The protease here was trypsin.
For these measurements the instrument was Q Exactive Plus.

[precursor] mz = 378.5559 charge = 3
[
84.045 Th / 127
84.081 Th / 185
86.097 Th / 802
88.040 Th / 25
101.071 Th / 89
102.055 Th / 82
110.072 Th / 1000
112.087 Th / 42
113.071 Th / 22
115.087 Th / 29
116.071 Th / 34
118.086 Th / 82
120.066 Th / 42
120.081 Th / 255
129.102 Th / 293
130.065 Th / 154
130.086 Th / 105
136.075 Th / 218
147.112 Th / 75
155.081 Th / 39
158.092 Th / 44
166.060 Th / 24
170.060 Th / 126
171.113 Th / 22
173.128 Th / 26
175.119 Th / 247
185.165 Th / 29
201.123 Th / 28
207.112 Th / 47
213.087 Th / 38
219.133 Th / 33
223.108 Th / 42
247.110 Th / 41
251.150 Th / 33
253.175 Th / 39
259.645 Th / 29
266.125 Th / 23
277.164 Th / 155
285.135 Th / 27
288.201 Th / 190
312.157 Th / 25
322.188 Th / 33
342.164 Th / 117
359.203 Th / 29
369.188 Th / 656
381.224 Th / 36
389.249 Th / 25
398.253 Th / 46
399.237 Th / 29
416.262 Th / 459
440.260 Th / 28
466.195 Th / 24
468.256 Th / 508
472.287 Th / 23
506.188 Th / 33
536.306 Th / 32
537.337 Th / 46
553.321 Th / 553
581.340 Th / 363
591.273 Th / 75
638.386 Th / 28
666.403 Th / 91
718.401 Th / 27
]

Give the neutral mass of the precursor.
The neutral mass is 1132.646 Da, from (m/z − 1.00728) × 3.

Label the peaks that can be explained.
[(175.119, "y1+"), (288.201, "y2+"), (416.262, "y3+"), (553.321, "y4+"), (277.164, "y4++"), (666.403, "y5+"), (369.188, "b3+"), (468.256, "b4+"), (581.340, "b5+"), (718.401, "b6+"), (158.092, "y1-NH3+"), (398.253, "y3-H2O+"), (399.237, "y3-NH3+"), (440.260, "a4+"), (213.087, "internal PD"), (251.150, "internal LH"), (266.125, "internal HQ"), (312.157, "internal PDV"), (84.045, "Q-NH3 immonium"), (86.097, "L/I immonium"), (88.040, "D immonium"), (101.071, "Q immonium"), (110.072, "H immonium"), (112.087, "R-NH3 immonium")]

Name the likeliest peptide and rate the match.
RPDVLHQLR 0.99

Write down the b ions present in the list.
b3, b4, b5 and b6.

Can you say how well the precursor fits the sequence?
We calculate m/z 378.5561, so the error is -0.6 ppm.

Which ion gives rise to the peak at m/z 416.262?
Peak at m/z 416.262, assigned y3+: the last 3 residues (QLR), charge 1+.